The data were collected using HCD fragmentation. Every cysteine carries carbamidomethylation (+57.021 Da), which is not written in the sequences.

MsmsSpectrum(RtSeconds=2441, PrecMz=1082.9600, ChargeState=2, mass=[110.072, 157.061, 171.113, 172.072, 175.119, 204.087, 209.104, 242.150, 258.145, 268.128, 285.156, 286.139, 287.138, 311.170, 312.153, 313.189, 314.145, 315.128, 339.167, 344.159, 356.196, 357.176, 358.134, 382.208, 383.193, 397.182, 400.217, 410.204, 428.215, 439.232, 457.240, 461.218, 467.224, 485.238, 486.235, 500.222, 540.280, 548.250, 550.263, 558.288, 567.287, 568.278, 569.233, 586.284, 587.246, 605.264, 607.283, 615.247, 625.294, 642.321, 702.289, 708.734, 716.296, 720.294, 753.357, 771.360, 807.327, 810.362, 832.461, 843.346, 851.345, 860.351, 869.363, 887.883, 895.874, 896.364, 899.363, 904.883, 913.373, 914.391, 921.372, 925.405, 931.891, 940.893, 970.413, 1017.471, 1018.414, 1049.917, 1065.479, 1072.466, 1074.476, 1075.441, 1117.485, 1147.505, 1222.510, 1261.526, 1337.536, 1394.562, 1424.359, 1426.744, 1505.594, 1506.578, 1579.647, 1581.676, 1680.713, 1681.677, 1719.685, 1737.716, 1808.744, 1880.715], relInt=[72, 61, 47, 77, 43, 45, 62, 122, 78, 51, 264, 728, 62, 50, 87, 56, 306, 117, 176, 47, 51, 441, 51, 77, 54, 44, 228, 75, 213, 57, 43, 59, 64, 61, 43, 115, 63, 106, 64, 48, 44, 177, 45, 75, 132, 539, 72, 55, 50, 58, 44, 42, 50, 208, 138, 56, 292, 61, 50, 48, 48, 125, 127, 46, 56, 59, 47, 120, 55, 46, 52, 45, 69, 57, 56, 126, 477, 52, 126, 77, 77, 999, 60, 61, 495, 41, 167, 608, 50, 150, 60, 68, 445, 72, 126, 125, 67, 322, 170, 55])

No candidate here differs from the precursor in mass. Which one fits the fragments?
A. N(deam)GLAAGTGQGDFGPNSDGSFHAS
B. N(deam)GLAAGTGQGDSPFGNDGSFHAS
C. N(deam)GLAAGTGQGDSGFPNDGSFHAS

Candidate A: N(deam)GLAAGTGQGDFGPNSDGSFHAS. b and y ions with a match: 25 for A, 20 for B and 20 for C.

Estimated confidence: secure, 99%
Fragment annotation: 1075.441 y11, 286.139 b3, 1394.562 y14, 605.264 y6, 1222.510 y12, 1018.414 y10, 1579.647 y16, 357.176 b4, 1737.716 y18, 314.145 y3, 807.327 y8, 400.217 a5, 428.215 b5, 720.294 y7, 568.278 b7-H2O, 339.167 b4-H2O, 1808.744 y19, 1337.536 y13, 753.357 b9-H2O, 587.246 y6-H2O, 869.363 y18^2, 1680.713 y17, 860.351 y18-H2O^2, 242.150 int GLA, 904.883 y19^2, 548.250 y5, 258.145 a3, 1072.466 b12-H2O, 586.284 b7, 410.204 b5-H2O, 110.072 imm. H, 931.891 y20-NH3^2, 1719.685 y18-H2O, 467.224 b6-H2O, 287.138 int TGQ, 209.104 int HA, 810.362 b10-H2O, 1147.505 b13, 485.238 b6, 1505.594 y15-NH3, 896.364 y19-NH3^2, 461.218 y4, 895.874 y19-H2O^2, 313.189 int GLAA, 771.360 b9, 921.372 y9, 358.134 int GQGD, 268.128 b3-H2O, 625.294 b8-H2O, 558.288 a7, 171.113 int GL, 344.159 int GTGQ, 925.405 b11-H2O, 702.289 y7-H2O, 457.240 a6